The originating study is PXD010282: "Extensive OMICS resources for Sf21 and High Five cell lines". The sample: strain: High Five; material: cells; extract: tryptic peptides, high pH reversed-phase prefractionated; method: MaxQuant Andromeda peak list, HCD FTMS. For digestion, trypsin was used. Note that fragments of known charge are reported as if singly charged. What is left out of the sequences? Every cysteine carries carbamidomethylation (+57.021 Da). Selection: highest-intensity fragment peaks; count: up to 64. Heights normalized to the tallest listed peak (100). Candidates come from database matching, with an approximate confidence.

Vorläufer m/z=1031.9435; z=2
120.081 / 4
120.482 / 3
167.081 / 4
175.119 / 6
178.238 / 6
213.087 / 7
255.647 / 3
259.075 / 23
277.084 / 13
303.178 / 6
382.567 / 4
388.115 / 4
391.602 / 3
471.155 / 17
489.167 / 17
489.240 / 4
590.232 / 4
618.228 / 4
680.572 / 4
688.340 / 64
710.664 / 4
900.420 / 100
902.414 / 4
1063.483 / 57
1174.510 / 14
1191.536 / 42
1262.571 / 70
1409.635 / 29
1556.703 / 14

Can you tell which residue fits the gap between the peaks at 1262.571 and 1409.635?
The two peaks differ by 147.064; this matches phenylalanine (F), residue mass 147.068.

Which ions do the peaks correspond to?
y10 at 900.42, y13 at 1262.57, y8 at 688.34, y11 at 1063.48, y12 at 1191.54, y14 at 1409.64, b2-H2O at 259.08, b4-H2O at 489.17, y12-NH3 at 1174.51, y15 at 1556.70, b2 at 277.08, b2-CH4SO at 213.09, y1 at 175.12, y3 at 303.18, imm F at 120.08, b3-H2O at 388.12, y5 at 489.24

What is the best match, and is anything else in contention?
* EM(ox)ETFFAQYPDAGAGEGAR (confidence 99%)

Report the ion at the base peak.
The peak at m/z 900.420 is y10: the last 10 residues (PDAGAGEGAR), charge 1+.

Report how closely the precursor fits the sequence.
Since the calculated m/z is 1031.9442, the error works out to -0.7 ppm.